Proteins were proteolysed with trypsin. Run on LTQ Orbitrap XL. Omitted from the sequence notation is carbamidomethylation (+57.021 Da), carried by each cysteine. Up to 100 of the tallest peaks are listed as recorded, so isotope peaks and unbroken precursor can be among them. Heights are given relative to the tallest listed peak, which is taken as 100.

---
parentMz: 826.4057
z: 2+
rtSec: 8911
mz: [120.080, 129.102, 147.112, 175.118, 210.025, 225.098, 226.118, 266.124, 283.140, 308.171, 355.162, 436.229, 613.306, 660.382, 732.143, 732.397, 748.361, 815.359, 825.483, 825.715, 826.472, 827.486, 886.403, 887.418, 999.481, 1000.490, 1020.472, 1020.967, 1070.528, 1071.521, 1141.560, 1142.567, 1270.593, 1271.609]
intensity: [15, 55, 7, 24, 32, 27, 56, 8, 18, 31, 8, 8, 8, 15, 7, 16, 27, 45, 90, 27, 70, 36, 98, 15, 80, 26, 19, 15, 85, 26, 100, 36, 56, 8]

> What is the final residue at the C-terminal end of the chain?
R, arginine.

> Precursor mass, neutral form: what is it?
Mass (neutral) 1650.797 Da, computed as (m/z − 1.00728) × 2.

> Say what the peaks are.
F immonium 120.08, a2 129.10, y1 175.12, int. PQ 226.12, int. GPQ 283.14, int. PQE 355.16, y4 613.31, y13++ 748.36, y6 815.36, y7 886.40, y8 999.48, y8 isotope 1000.49, y9 1070.53, y10 1141.56, y10 isotope 1142.57, y11 1270.59

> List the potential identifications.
{"VGPQEAALASDFYQR": "high, 99%"}

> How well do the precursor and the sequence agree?
That is an error of -2.0 ppm, since the calculated m/z is 826.4074.

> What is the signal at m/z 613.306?
m/z 613.306 represents y4, namely the last 4 residues (FYQR), charge 1+.

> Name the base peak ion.
m/z 1141.560 is assigned as y10, that is, the last 10 residues (AALASDFYQR), charge 1+.

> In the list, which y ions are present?
y1, y4, y6, y7, y8, y9, y10, y11 and y13.